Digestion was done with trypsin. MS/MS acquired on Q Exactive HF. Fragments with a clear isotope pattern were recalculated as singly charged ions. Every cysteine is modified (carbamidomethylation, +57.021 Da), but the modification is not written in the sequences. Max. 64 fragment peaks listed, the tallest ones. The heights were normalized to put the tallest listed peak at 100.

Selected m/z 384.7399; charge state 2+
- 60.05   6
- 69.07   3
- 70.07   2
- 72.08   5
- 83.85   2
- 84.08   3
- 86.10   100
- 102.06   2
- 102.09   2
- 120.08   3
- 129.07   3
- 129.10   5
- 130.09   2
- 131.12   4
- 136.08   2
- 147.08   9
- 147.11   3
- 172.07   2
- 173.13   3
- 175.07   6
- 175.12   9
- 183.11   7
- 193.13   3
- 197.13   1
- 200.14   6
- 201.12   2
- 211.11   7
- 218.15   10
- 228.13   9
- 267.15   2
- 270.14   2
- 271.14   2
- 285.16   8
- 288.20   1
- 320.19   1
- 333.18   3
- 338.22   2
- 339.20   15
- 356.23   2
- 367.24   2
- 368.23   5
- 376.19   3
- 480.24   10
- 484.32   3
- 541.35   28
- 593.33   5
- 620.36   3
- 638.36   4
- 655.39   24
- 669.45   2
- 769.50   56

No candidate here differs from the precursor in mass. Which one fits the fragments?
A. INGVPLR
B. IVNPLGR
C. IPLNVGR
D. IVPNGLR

INGVPLR, labeled A.

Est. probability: 0.98
Peak assignments:
L/I immonium: 86.10
y5: 541.35
y6: 655.39
b2: 228.13
y1: 175.12
b3: 285.16
b2-NH3: 211.11
a2: 200.14
V immonium: 72.08
y3-NH3: 368.23
y6-NH3: 638.36
y4: 484.32
P immonium: 70.07
internal NG: 172.07
internal NGV: 271.14
b3-H2O: 267.15
y3-H2O: 367.24
internal VP: 197.13
y2: 288.20